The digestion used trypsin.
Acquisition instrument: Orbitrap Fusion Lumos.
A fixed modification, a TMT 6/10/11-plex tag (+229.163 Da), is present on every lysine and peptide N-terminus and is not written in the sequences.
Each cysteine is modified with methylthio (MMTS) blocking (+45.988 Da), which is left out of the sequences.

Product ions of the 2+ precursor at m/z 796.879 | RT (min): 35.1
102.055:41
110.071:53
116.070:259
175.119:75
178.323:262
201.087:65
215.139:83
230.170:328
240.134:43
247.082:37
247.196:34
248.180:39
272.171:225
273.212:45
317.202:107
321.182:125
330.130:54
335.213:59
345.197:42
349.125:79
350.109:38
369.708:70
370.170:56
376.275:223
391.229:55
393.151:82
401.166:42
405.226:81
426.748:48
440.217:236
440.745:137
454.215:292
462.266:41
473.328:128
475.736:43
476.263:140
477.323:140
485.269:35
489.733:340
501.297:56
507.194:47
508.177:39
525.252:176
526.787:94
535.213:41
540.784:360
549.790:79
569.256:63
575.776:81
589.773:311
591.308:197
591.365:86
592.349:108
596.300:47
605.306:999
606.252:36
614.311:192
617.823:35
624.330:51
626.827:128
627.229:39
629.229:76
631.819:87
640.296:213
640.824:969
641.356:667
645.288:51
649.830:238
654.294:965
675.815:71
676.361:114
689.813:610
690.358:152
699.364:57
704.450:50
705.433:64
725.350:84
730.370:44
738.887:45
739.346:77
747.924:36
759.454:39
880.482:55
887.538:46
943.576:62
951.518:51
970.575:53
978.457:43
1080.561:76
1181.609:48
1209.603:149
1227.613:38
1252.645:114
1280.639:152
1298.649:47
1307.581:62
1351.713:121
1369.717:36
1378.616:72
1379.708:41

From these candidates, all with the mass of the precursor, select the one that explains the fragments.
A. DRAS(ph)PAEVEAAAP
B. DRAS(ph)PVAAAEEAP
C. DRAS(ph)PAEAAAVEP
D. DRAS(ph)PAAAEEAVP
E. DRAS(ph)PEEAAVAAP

Answer: D, DRAS(ph)PAAAEEAVP. Tally of matched b and y ions: 5 for A, 4 for B, 6 for C, 13 for D and 4 for E.

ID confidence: secure
Annotation: 102.055 imm. E, 116.070 y1, 201.087 internal AE, 215.139 y2, 230.170 intact tag, 240.134 internal PAA, 317.202 a1, 330.130 internal AEE, 345.197 b1, 401.166 internal AAEE, 405.226 b6-H3PO4^2, 440.217 internal PAAAE, 440.745 b7-H3PO4^2, 454.215 b6^2, 476.263 b8-H3PO4^2, 489.733 b7^2, 501.297 b2, 525.252 b8^2, 540.784 b9-H3PO4^2, 569.256 internal PAAAEE, 589.773 b9^2, 605.306 b10-H3PO4^2, 640.824 b11-H3PO4^2, 641.356 b4-H3PO4, 645.288 b10-H2O^2, 654.294 b10^2, 689.813 b11^2, 690.358 b12-H3PO4^2, 880.482 b7-H3PO4, 951.518 b8-H3PO4, 978.457 b7, 1080.561 b9-H3PO4, 1209.603 b10-H3PO4, 1280.639 b11-H3PO4, 1307.581 b10, 1378.616 b11, 1379.708 b12-H3PO4